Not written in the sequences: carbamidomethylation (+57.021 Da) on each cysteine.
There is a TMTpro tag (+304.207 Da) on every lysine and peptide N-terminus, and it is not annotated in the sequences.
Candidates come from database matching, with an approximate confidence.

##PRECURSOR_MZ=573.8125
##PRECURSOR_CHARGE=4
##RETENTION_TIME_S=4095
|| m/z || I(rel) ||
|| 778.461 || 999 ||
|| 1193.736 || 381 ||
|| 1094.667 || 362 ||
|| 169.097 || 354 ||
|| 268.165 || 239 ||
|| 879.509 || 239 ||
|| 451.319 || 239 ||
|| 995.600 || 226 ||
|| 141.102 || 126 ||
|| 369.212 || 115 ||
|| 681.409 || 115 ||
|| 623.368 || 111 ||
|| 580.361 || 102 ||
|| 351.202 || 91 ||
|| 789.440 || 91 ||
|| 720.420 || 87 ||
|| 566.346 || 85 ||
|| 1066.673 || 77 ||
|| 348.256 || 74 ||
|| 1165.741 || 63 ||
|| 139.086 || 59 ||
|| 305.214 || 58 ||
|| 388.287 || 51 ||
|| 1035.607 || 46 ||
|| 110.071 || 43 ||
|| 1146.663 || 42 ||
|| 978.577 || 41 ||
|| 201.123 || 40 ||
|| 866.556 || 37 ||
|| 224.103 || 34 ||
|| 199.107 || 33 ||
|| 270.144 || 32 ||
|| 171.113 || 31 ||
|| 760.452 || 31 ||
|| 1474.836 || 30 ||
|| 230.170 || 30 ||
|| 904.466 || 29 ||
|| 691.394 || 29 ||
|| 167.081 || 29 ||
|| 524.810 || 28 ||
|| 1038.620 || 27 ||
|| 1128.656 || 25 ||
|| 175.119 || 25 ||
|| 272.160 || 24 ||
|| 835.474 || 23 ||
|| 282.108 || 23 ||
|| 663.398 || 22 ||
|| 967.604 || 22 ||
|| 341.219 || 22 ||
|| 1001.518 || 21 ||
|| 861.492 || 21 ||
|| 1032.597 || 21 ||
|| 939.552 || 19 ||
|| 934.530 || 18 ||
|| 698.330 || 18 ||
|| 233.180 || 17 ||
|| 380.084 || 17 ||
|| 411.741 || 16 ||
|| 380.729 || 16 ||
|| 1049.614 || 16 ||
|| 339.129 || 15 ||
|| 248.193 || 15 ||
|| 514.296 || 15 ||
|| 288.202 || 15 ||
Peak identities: 1193.74 is b5, 1094.67 is b4, 451.32 is y1, 995.60 is b3, 623.37 is y3, 789.44 is y5-H3PO4, 720.42 is y4, 566.35 is y2, 1066.67 is a4, 1165.74 is a5, 305.21 is tag ion, 978.58 is b3-NH3, 866.56 is b2, 1474.84 is b8-H3PO4, 904.47 is y6-H3PO4, 967.60 is a3, 1001.52 is y7-H3PO4, 380.08 is int. PDS[Phospho]
Putative peptide: EKEVVPDS[Phospho]PGDK (0.99)
Molecular formula: C79[13C]21H166N17[15N]6O34P
Theoretical neutral mass: 2291.2232 Da
Precursor error: -1.0 ppm
Explained intensity: 37%
Bonds covered: 8 of 11
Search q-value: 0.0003
Observed mass: 2291.221 Da
Order not shown by the fragments: E1-K2, P6-S8

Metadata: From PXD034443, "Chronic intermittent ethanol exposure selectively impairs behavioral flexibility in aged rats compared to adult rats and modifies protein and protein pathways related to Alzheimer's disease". The sample was obtained from Rattus norvegicus. Sample details: material: hippocampus; time: aged (70 weeks old at start); extract: phosphopeptide enrichment; tmt mix: ethanol gavage and water gavage rats; fraction: 5. Proteolysis: trypsin. Acquired on Q Exactive HF.